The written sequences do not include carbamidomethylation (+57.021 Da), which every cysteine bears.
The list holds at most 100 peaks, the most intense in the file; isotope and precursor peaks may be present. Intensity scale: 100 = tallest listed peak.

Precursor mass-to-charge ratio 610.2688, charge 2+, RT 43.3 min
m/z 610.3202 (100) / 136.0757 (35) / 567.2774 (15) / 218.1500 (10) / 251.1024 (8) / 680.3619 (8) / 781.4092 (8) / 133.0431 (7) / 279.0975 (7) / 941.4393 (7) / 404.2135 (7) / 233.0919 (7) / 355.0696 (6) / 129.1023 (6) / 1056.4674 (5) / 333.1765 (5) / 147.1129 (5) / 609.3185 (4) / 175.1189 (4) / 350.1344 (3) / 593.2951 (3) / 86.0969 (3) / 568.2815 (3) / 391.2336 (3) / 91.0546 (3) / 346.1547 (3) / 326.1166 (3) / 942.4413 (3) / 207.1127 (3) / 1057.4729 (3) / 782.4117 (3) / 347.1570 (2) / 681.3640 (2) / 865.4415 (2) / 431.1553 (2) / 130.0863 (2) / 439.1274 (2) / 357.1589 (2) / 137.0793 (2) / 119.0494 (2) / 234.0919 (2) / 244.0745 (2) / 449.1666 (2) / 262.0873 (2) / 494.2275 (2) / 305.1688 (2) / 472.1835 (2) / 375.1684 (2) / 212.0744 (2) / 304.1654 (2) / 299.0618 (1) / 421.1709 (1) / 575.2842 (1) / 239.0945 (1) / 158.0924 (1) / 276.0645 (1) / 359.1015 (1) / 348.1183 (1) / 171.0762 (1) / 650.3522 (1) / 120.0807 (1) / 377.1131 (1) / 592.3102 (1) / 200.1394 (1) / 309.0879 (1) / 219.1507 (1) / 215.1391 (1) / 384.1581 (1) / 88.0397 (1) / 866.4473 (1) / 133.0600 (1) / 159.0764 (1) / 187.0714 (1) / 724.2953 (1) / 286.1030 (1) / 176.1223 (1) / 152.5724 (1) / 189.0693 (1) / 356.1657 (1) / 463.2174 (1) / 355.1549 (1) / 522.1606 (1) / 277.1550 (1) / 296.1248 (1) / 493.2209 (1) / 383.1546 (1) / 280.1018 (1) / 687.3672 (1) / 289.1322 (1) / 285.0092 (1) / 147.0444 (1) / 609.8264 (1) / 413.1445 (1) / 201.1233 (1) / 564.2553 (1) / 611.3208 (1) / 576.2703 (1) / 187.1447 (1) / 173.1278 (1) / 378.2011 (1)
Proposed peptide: YDCTIYADAK
Probability: 99%
Modifications: only the fixed ones | Formula: C53H78N12O19S | Theoretical neutral mass: 1218.5227 Da | Bond coverage: 9 of 9 | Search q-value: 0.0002 | Residues whose order the peaks leave open: none
Peak labels: 86.0969: immonium L/I; 88.0397: immonium D; 129.1023: y1-H2O+; 130.0863: y1-NH3+; 133.0431: immonium C(cam); 136.0757: immonium Y; 137.0793: immonium Y M+1; 147.1129: y1+; 159.0764: internal AD-CO; 187.0714: internal AD; 187.1447: internal TI-CO; 200.1394: y2-H2O+; 201.1233: y2-NH3+; 215.1391: internal TI; 218.1500: y2+; 219.1507: y2+ M+1; 234.0919: internal CT-CO; 244.0745: internal CT-H2O; 251.1024: a2+; 262.0873: internal CT; 276.0645: internal DC; 277.1550: internal IY; 279.0975: b2+; 280.1018: b2+ M+1; 333.1765: y3+; 350.1344: internal YAD; 357.1589: internal CTI-H2O; 359.1015: internal DCT-H2O; 375.1684: internal CTI; 377.1131: internal DCT; 378.2011: internal TIY; 404.2135: y4+; 421.1709: internal YADA; 439.1274: b3+; 463.2174: internal IYAD; 522.1606: b4-H2O+; 567.2774: y5+; 568.2815: y5+ M+1; 680.3619: y6+; 681.3640: y6+ M+1; 781.4092: y7+; 782.4117: y7+ M+1; 941.4393: y8+; 942.4413: y8+ M+1; 1056.4674: y9+; 1057.4729: y9+ M+1

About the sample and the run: The sample is from Segatella baroniae B14. Experimental condition: strain: B14; material: cells; medium: M2-B. The protease here was trypsin. The measurements used Q Exactive HF as the mass spectrometer and HCD for fragmentation.